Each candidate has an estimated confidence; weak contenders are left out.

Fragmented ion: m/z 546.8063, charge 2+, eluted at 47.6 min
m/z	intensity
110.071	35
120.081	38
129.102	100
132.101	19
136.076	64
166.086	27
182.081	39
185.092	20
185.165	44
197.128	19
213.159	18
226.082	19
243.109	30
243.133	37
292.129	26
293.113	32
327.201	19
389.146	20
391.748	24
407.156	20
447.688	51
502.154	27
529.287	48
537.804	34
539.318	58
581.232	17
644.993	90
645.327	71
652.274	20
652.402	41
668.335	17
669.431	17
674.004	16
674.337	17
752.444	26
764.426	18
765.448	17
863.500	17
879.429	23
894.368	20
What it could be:
#1 QTVKVINQY (confidence 99%)
Mods: none; Molecular formula: C49H81N13O15; Theoretical neutral mass: 1091.5975 Da; Precursor mass error: +0.5 ppm; Backbone bonds with an ion: 4 of 8; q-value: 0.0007; Protein match: Ubiquitin carboxyl-terminal hydrolase 10 (USP10, Q14694); Taxon: Homo sapiens; Stretches of unproven order: Q1-T2, K4-I6, N7-Q8
Marked peaks: [(182.08, "y1"), (764.43, "y6"), (863.50, "y7"), (669.43, "b6"), (292.13, "y2-H2O"), (293.11, "y2-NH3"), (407.16, "y3-NH3"), (539.32, "b5-NH3"), (652.40, "b6-NH3"), (765.45, "b7-H2O"), (537.80, "precursor-H2O++"), (327.20, "internal VIN"), (136.08, "imm. Y")]

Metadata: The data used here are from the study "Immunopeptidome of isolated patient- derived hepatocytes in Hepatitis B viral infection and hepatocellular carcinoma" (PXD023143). This sample is of Homo sapiens origin. Sample preparation did not include digestion with a protease. How were the spectra acquired? On Orbitrap Fusion Lumos, using HCD.